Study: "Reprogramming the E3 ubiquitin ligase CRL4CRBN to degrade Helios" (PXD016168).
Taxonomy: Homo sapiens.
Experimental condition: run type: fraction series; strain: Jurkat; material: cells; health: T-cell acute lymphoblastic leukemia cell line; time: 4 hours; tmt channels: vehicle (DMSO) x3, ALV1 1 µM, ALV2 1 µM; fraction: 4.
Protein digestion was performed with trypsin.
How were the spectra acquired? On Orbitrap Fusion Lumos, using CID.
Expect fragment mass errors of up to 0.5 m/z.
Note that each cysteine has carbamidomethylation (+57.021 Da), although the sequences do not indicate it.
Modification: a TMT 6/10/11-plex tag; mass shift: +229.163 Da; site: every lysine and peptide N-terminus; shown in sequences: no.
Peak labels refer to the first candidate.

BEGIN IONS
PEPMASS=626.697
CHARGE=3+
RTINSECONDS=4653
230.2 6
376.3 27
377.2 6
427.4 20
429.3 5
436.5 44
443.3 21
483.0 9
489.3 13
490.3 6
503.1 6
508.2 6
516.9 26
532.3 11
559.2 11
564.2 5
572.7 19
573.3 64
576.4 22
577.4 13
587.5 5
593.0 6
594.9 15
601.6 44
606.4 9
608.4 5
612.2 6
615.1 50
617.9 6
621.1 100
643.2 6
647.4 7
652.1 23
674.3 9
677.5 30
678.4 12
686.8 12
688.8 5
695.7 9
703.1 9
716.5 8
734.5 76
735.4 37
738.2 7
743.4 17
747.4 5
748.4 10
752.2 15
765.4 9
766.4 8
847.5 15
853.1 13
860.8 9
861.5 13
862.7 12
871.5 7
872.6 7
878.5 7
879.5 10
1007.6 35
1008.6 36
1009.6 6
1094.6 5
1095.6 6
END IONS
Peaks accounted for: y1 +K = 376.3, y2 +L = 489.3, y3 +S = 576.4, y4 +T = 677.5, y5 +G = 734.5, y6 +H = 871.5, y6^2 = 436.5, b5 = 765.4, b6 +L = 878.5, b7 +E = 1007.6, b8^2 +H = 572.7, b9^2 +G = 601.6, b10^2 +T = 652.1, b11^2 +S = 695.7, b12^2 +L = 752.2, y5-H2O = 716.5, y6-H2O^2 = 427.4, y8-H2O = 1095.6, b5-H2O = 747.4, parent-H2O^3 = 621.1, y1+i = 377.2, y2+i = 490.3, y4+i = 678.4, y5+i = 735.4
Call: LAYSTLEHGTSLK 99%
Modifications: only the fixed ones | Elemental formula: C79[13C]8H142N18[15N]2O25 | Theoretical neutral mass: 1877.0664 Da | Explained intensity: 54% | Backbone bonds with an ion: 8 of 12 | Protein match: Nuclear receptor coactivator 7 (NCOA7, Q8NI08) | Species: Homo sapiens | Neutral mass: 1877.069 Da